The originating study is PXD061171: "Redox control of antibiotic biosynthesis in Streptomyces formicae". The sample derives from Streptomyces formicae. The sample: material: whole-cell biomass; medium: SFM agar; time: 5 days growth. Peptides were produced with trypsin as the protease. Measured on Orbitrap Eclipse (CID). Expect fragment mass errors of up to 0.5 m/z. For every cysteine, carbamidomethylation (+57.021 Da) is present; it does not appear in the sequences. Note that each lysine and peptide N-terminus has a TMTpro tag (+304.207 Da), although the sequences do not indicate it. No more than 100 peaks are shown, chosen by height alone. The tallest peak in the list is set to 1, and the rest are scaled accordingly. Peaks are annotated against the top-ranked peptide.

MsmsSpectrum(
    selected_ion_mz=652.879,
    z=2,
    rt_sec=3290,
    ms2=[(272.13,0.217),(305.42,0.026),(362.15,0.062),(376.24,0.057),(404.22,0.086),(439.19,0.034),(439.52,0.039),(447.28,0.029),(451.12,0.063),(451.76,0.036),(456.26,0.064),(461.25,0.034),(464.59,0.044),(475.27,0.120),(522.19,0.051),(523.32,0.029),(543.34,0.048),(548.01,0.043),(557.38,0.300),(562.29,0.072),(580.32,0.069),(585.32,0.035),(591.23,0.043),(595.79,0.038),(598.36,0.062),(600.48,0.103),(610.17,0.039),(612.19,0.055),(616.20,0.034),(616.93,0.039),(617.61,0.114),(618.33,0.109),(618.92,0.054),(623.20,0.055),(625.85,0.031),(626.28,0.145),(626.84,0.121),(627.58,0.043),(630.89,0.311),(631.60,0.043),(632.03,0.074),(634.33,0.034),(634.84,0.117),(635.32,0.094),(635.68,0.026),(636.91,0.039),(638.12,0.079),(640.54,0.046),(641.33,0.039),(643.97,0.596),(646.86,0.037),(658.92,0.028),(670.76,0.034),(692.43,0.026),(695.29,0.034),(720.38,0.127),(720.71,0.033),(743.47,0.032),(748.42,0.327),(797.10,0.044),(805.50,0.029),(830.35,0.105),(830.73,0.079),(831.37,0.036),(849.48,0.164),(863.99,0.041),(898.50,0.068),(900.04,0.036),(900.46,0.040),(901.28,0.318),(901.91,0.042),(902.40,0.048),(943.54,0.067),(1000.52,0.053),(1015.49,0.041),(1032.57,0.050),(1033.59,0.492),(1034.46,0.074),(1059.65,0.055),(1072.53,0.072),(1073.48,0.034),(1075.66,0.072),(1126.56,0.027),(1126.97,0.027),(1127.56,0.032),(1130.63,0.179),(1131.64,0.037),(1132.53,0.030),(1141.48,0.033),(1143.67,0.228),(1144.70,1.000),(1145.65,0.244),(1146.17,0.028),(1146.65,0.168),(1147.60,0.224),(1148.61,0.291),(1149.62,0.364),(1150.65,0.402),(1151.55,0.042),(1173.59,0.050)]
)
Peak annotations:
362.15  b_1
447.28  a_2
456.26  y_4
475.27  b_2
557.38  y_5
562.29  b_3
643.97  p-18(2+)
720.38  a_5
743.47  y_7
748.42  b_5
830.35  y_8
849.48  b_6
943.54  y_9
1059.65  b_8
1130.63  b_9
1131.64  b_9+i
Peptide candidates:
* GISGETPLAR	99%
Theoretical neutral mass: 1303.7421 Da
Backbone bonds with an ion: 7 of 9
Protein match: Short-chain dehydrogenase/reductase SDR (KY5_0701, A0A291Q1X7)
Organism: Streptomyces formicae
Precursor neutral mass: 1303.743 Da
Cleavage: one end was not made by the enzyme